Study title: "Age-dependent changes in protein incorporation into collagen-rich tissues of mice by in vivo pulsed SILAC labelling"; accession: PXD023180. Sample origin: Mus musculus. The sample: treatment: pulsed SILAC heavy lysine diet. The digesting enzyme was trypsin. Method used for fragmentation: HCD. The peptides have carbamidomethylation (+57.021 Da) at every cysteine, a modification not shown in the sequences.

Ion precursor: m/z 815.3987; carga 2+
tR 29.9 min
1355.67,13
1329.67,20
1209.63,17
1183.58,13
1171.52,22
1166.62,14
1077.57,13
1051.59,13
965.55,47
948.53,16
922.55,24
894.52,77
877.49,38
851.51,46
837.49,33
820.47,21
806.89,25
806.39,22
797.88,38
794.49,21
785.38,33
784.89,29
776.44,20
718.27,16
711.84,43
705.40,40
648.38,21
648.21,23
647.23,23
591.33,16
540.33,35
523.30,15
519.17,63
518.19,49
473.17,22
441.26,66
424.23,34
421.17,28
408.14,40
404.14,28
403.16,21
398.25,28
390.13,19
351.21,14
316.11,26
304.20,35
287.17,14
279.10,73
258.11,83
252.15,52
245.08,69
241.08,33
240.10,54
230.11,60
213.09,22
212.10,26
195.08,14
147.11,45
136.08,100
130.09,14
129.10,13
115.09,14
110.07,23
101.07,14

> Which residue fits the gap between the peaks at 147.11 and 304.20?
A difference of 157.09 is observed; it matches arginine (R) with citrullination, residue mass 157.09.

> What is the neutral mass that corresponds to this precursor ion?
Take the m/z, subtract 1.00728, multiply what remains by 2, and you get 1628.783 Da.

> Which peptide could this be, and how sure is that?
QEYDEAGPSIVHR(+0.98)K (fairly high)

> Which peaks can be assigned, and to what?
101.07 → a1
110.07 → imm H
129.10 → y1-H2O
130.09 → y1-NH3
136.08 → imm Y
147.11 → y1
230.11 → a2
240.10 → b2-H2O
241.08 → b2-NH3
245.08 → int(DE)
258.11 → b2
279.10 → int(YD)
287.17 → y2-NH3
304.20 → y2
316.11 → int(DEA)
390.13 → int(EYD-H2O)
403.16 → b3-H2O
404.14 → b3-NH3
408.14 → int(EYD)
421.17 → b3
424.23 → y3-NH3
441.26 → y3
518.19 → b4-H2O
519.17 → b4-NH3
523.30 → y4-NH3
540.33 → y4
647.23 → b5-H2O
648.21 → b5-NH3
718.27 → b6-H2O
806.39 → precursor-H2O(2+)
806.89 → precursor-NH3(2+)
820.47 → y7-NH3
837.49 → y7
877.49 → y8-NH3
894.52 → y8
948.53 → y9-NH3
965.55 → y9
1077.57 → y10-NH3
1171.52 → b11-H2O
1209.63 → y11
1355.67 → y12-NH3

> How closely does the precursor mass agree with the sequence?
Theoretical m/z 815.3970; mass error +2.1 ppm.

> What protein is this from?
Actin, alpha skeletal muscle (Acta1, P68134), residues 362 to 375; the same sequence is also encoded elsewhere (other genes: 2).